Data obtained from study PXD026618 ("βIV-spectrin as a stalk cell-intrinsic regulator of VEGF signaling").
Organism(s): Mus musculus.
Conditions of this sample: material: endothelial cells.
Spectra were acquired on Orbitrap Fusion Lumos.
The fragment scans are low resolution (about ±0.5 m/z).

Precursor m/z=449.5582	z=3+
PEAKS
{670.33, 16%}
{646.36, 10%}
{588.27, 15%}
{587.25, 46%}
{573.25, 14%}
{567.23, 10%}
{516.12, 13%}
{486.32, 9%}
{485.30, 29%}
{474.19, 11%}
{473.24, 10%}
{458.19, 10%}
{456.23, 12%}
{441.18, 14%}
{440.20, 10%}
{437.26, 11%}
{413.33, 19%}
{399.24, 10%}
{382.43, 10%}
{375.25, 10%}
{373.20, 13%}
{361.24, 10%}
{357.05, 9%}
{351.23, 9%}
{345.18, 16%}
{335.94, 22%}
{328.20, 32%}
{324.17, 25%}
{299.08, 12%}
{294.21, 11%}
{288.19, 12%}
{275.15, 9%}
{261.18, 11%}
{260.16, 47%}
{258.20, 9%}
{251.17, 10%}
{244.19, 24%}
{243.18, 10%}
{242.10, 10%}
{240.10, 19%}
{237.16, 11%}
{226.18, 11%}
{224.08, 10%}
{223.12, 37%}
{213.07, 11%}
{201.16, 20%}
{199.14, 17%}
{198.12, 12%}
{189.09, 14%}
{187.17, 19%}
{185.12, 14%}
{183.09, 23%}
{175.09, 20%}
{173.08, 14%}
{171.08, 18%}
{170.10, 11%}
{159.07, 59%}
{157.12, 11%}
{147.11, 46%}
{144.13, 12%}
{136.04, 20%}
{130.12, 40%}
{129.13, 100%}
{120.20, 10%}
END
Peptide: no confident match
Measured neutral mass: 1345.653 Da